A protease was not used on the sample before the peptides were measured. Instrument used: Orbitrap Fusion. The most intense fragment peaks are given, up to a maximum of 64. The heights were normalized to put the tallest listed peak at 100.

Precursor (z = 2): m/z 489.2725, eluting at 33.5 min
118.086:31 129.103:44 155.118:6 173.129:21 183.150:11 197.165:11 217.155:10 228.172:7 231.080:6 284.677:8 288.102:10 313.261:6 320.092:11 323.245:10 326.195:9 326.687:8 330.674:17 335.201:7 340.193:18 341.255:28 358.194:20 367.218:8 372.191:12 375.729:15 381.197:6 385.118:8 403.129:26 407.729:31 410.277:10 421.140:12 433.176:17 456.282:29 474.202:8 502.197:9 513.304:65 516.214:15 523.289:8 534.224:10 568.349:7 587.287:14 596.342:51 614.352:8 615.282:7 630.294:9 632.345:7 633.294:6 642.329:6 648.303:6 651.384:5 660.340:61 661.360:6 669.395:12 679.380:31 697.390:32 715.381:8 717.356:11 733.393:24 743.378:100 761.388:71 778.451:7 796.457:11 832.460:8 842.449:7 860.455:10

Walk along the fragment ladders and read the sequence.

The precursor is at m/z 489.2725, its charge is 2+, and its neutral mass is 976.530 Da.

Starting from a proton (1.007), the b series reads from the N-terminus:
b2 228.172: +227.165 = tentatively K + V, order unknown
b3 341.255: +113.083 = L/I
b4 456.282: +115.027 = D
b5 513.304: +57.022 = G
b6 660.340: +147.036 = M(+15.99)
b7 761.388: +101.048 = T
b8 860.455: +99.067 = V
Final b -> MH+ less water: 99.07 = V

From these steps alone: {227.165}LDGM[Oxidation]TVV. L stands for leucine or isoleucine, which have the same mass.

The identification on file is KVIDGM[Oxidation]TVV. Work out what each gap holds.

KV weighs 227.163, for the gap of 227.165.
Total: 976.526 Da calculated, 976.530 Da from the precursor.

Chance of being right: 99%
Ion assignments: 118.086 [y1], 217.155 [y2], 228.172 [b2], 341.255 [b3], 456.282 [b4], 513.304 [b5], 660.340 [b6], 330.674 [b6²⁺], 761.388 [b7], 381.197 [b7²⁺], 860.455 [b8], 323.245 [b3-H2O], 596.342 [b6-CH4SO], 642.329 [b6-H2O], 697.390 [b7-CH4SO], 743.378 [b7-H2O], 372.191 [b7-H2O²⁺], 796.457 [b8-CH4SO], 842.449 [b8-H2O], 313.261 [a3], 632.345 [a6], 733.393 [a7], 832.460 [a8], 320.092 [internal DGM[Oxidation]], 421.140 [internal DGM[Oxidation]T], 433.176 [internal IDGM[Oxidation]]